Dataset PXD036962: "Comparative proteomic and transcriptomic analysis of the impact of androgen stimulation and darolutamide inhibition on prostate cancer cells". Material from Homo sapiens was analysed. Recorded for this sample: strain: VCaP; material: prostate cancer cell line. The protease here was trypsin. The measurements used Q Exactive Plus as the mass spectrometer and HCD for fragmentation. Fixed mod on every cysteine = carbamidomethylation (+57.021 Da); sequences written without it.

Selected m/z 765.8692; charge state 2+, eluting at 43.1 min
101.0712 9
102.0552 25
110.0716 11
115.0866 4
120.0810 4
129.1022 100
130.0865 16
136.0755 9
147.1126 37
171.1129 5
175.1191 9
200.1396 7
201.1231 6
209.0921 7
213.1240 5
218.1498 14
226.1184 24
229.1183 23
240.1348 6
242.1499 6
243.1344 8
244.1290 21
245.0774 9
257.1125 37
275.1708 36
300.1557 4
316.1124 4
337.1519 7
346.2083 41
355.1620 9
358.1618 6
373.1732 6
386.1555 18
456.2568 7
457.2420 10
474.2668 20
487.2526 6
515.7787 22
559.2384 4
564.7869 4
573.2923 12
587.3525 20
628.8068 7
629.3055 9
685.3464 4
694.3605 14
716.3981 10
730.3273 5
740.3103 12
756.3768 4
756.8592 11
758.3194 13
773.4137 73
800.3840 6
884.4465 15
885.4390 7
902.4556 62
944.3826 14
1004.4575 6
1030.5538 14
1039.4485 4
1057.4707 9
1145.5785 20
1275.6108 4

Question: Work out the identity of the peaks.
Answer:
- 147.1126: y1
- 218.1498: y2
- 275.1708: y3
- 346.2083: y4
- 474.2668: y5
- 587.3525: y6
- 716.3981: y7
- 773.4137: y8
- 902.4556: y9
- 1030.5538: y10
- 515.7787: y10(2+)
- 1145.5785: y11
- 573.2923: y11(2+)
- 694.3605: y13(2+)
- 257.1125: b2
- 386.1555: b3
- 758.3194: b6
- 944.3826: b8
- 1057.4707: b9
- 129.1022: y1-H2O
- 130.0865: y1-NH3
- 200.1396: y2-H2O
- 201.1231: y2-NH3
- 457.2420: y5-NH3
- 884.4465: y9-H2O
- 628.8068: y12-H2O(2+)
- 629.3055: y12-NH3(2+)
- 685.3464: y13-H2O(2+)
- 740.3103: b6-H2O
- 1039.4485: b9-H2O
- 229.1183: a2
- 358.1618: a3
- 730.3273: a6
- 756.8592: precursor-H2O(2+)
- 242.1499: internal IQ
- 243.1344: internal LE
- 244.1290: internal DK
- 245.0774: internal ED
- 300.1557: internal GEI
- 316.1124: internal EGE
- 355.1620: internal EDK-H2O
- 373.1732: internal EDK
- 101.0712: immonium Q
- 102.0552: immonium E

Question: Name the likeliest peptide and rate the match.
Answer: {"(fo)-DLEDKEGEIQAGAK": "90%"}

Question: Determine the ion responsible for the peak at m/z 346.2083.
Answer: Ion y4 is the peak at m/z 346.2083: the last 4 residues (AGAK), charge 1+.